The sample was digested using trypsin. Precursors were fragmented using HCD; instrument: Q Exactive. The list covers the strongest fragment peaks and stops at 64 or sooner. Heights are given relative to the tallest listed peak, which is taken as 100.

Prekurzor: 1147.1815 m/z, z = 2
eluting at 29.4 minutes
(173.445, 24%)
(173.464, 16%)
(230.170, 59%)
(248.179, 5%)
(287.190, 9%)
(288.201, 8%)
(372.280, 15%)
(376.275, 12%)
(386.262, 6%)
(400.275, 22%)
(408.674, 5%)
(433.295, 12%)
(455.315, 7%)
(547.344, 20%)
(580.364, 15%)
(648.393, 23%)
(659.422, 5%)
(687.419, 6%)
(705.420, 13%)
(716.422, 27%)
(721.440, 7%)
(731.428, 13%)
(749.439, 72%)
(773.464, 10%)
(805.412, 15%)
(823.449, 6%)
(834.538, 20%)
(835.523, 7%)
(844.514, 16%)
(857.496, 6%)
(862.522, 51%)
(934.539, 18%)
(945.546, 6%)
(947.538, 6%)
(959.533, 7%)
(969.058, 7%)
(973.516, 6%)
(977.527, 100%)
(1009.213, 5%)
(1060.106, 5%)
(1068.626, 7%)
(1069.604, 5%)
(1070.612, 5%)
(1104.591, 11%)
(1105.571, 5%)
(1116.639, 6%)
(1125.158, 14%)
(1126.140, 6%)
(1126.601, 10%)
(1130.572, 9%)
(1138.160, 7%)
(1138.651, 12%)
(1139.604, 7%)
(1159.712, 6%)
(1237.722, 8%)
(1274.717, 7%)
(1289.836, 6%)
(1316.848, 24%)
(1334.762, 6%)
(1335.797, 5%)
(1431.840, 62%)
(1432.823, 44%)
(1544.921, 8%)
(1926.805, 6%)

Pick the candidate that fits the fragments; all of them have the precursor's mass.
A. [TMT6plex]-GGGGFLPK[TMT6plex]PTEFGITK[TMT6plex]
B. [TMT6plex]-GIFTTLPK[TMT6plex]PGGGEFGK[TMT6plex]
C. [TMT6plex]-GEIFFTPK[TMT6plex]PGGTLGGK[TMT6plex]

B ([TMT6plex]-GIFTTLPK[TMT6plex]PGGGEFGK[TMT6plex]). Matched ions (b and y): 3 for A, 19 for B and 5 for C.

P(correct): 99%
Explained peaks: 230.170 -> whole tag; 287.190 -> b1; 372.280 -> a2; 376.275 -> y1; 400.275 -> b2; 433.295 -> y2; 455.315 -> internal PK[TMT6plex]; 547.344 -> b3; 580.364 -> y3; 648.393 -> b4; 716.422 -> y10^2; 721.440 -> a5; 731.428 -> b5-H2O; 749.439 -> b5; 823.449 -> y6; 844.514 -> b6-H2O; 857.496 -> b13^2; 862.522 -> b6; 947.538 -> y14^2; 959.533 -> b15^2; 977.527 -> y8; 1138.160 -> prec-H2O^2; 1138.651 -> prec-NH3^2; 1316.848 -> b8; 1334.762 -> y9; 1431.840 -> y10; 1544.921 -> y11